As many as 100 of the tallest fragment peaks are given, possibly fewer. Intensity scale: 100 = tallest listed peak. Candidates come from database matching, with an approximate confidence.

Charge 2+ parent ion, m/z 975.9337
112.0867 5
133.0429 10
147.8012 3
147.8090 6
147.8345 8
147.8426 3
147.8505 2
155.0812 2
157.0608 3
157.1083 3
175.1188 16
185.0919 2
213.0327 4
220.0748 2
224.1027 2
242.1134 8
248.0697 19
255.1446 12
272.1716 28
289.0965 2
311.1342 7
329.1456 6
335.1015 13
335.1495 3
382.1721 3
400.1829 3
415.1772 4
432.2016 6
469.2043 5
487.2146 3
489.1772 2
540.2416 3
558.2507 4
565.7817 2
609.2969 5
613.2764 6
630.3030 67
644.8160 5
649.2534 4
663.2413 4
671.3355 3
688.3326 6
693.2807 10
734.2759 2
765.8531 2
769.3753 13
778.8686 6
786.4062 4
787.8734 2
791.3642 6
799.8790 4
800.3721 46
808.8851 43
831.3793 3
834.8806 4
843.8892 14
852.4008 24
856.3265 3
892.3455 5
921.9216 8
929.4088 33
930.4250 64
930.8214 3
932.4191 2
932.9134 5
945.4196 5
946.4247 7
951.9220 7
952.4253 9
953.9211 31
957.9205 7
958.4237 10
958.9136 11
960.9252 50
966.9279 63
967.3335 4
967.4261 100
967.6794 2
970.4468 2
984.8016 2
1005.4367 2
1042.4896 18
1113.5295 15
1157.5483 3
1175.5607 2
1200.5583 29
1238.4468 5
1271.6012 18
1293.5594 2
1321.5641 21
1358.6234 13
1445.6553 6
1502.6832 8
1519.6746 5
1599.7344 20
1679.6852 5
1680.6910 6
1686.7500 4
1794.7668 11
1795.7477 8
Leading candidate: SC[+57.0215]SPGSSASAIC[+57.0215]RPTC[+57.0215]PR (almost certain, 99%)
Mods: carbamidomethylation on C2, carbamidomethylation on C12 and carbamidomethylation on C16
Formula: C75H127N27O28S3
Explained intensity: 69%
Bond coverage: 15 of 17
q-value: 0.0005
Peak assignments: 967.4261 [precursor-NH3(2+)]; 630.3030 [y5]; 966.9279 [precursor-H2O(2+)]; 800.3721 [y15-NH3(2+)]; 808.8851 [y15(2+)]; 929.4088 [y7-NH3]; 1200.5583 [y10-NH3]; 272.1716 [y2]; 852.4008 [y16(2+)]; 1321.5641 [b13]; 1599.7344 [y15-NH3]; 248.0697 [b2]; 1271.6012 [y11-NH3]; 1042.4896 [y8-NH3]; 175.1188 [y1]; 1113.5295 [y9-NH3]; 843.8892 [y16-NH3(2+)]; 335.1015 [b3]; 1358.6234 [y12-NH3]; 769.3753 [y6-NH3]; 255.1446 [y2-NH3]; 133.0429 [Imm-C(cam)]; 1502.6832 [y14-NH3]; 242.1134 [int(SPG)]; 1445.6553 [y13-NH3]; 432.2016 [y3]; 613.2764 [y5-NH3]; 688.3326 [y12(2+)]; 329.1456 [int(SPGS)]; 1680.6910 [b16 13C]; 644.8160 [y11(2+)]; 609.2969 [y10(2+)]; 892.3455 [b10]; 112.0867 [Imm-R-NH3]; 1679.6852 [b16]; 1519.6746 [b15]; 932.9134 [y17(2+) 13C]; 799.8790 [y15-H2O(2+)]; 663.2413 [b7]; 415.1772 [y3-NH3]; 786.4062 [y6]; 400.1829 [int(PGSSA)]; 487.2146 [int(PGSSAS)]; 157.1083 [y1-H2O]; 220.0748 [a2]; 1293.5594 [a13]; 734.2759 [b8]; 1005.4367 [b11]; 224.1027 [int(SPG-H2O)]; 932.4191 [y17(2+)]; 489.1772 [b5]; 565.7817 [y9(2+)]; 185.0919 [int(SP)]; 155.0812 [int(PG)]

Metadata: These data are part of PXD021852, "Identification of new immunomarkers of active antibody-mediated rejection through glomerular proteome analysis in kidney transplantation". Species of origin: Homo sapiens. Recorded for this sample: material: laser-microdissected glomeruli from FFPE kidney allograft biopsy. Peptides were generated by digestion with trypsin. What were the spectra measured on? Orbitrap Fusion Lumos.